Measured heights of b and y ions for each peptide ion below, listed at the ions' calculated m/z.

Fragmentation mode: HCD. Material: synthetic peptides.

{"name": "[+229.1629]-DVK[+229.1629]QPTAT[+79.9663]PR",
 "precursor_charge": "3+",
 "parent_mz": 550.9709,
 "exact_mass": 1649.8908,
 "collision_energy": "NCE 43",
 "peaks": {"175.119": [0.44, "y1+"], "272.172": [1.00, "y2+"], "345.197": [0.22, "b1+"], "401.265": [0.16, "b3++"], "444.266": [0.09, "b2+"], "465.295": [0.35, "b4++"], "513.821": [0.04, "b5++"], "564.345": [0.21, "b6++"], "599.863": [0.09, "b7++"], "801.523": [0.03, "b3+"], "929.582": [0.02, "b4+"]}}

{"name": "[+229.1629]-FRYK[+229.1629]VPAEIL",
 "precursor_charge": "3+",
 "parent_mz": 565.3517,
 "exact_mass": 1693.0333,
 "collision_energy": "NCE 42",
 "peaks": {"132.102": [1.00, "y1+"], "245.186": [0.43, "y2+"], "267.173": [0.20, "b2++"], "377.239": [0.18, "b1+"], "527.334": [0.33, "b4++"], "533.340": [0.17, "b2+"], "542.318": [0.10, "y5+"], "576.868": [0.55, "b5++"], "625.395": [0.38, "b6++"], "660.913": [1.00, "b7++"], "696.403": [0.22, "b3+"], "725.435": [0.98, "b8++"]}}

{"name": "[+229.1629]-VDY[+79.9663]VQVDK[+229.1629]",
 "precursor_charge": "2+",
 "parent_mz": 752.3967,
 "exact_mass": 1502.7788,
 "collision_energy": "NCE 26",
 "peaks": {"329.239": [0.27, "b1+"], "376.276": [1.00, "y1+"], "444.266": [0.39, "b2+"], "491.303": [0.21, "y2+"], "590.371": [0.09, "y3+"], "687.295": [0.06, "b3+"], "718.430": [0.10, "y4+"], "786.364": [0.10, "b4+"], "817.498": [0.04, "y5+"], "914.422": [0.06, "b5+"], "1013.491": [0.07, "b6+"], "1060.528": [0.10, "y6+"], "1128.518": [0.27, "b7+"], "1175.555": [0.08, "y7+"]}}

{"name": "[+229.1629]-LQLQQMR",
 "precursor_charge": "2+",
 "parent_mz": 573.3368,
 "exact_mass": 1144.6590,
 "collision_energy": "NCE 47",
 "peaks": {"175.119": [0.58, "y1+"], "306.159": [0.11, "y2+"], "343.254": [0.47, "b1+"], "434.218": [0.07, "y3+"], "471.313": [1.00, "b2+"], "562.277": [0.07, "y4+"], "584.397": [0.31, "b3+"], "675.361": [0.08, "y5+"], "712.456": [0.16, "b4+"], "803.419": [0.08, "y6+"], "840.514": [0.04, "b5+"]}}

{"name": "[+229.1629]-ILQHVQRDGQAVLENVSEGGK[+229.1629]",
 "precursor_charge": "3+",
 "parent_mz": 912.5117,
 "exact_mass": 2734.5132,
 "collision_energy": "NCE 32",
 "peaks": {"343.254": [0.75, "b1+"], "361.232": [0.04, "b4++"], "376.276": [0.54, "y1+"], "410.766": [0.02, "b5++"], "433.297": [0.19, "y2+"], "456.338": [0.31, "b2+"], "474.795": [0.04, "b6++"], "490.319": [0.67, "y3+"], "552.846": [0.04, "b7++"], "581.319": [0.02, "y9++"], "584.397": [0.35, "b3+"], "610.359": [0.25, "b8++"], "619.361": [0.29, "y4+"], "630.854": [0.04, "y10++"], "638.870": [0.17, "b9++"], "702.899": [0.38, "b10++"], "706.393": [1.00, "y5+"], "721.456": [0.23, "b4+"], "730.401": [0.19, "y12++"], "738.418": [0.52, "b11++"], "787.952": [0.44, "b12++"], "805.462": [0.27, "y6+"], "820.524": [0.12, "b5+"], "844.494": [0.25, "b13++"], "894.476": [0.12, "y15++"], "909.015": [0.29, "b14++"], "919.505": [0.33, "y7+"], "948.583": [0.08, "b6+"], "958.505": [0.10, "y16++"], "966.037": [0.50, "b15++"], "1008.040": [0.10, "y17++"], "1015.571": [0.17, "b16++"], "1048.547": [0.27, "y8+"], "1059.087": [0.04, "b17++"], "1076.569": [0.17, "y18++"], "1123.608": [0.08, "b18++"], "1140.598": [0.10, "y19++"], "1161.631": [0.27, "y9+"], "1180.630": [0.06, "b20++"], "1197.140": [0.21, "y20++"], "1219.711": [0.08, "b8+"], "1260.700": [0.10, "y10+"], "1331.737": [0.06, "y11+"], "1475.828": [0.04, "b11+"], "1516.817": [0.10, "y13+"]}}

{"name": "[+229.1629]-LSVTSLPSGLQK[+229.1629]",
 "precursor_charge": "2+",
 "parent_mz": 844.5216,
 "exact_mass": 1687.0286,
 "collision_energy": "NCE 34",
 "peaks": {"343.254": [0.24, "b1+"], "376.276": [0.23, "y1+"], "430.286": [0.20, "b2+"], "504.334": [0.14, "y2+"], "529.355": [0.19, "b3+"], "617.418": [0.04, "y3+"], "630.402": [0.18, "b4+"], "674.440": [0.07, "y4+"], "717.434": [0.31, "b5+"], "761.472": [0.07, "y5+"], "830.518": [0.48, "b6+"], "858.525": [1.00, "y6+"], "971.609": [0.09, "y7+"], "1014.603": [0.03, "b8+"], "1058.641": [0.17, "y8+"], "1071.625": [0.04, "b9+"], "1159.688": [0.19, "y9+"], "1184.709": [0.03, "b10+"], "1258.757": [0.07, "y10+"], "1312.767": [0.04, "b11+"], "1345.789": [0.19, "y11+"]}}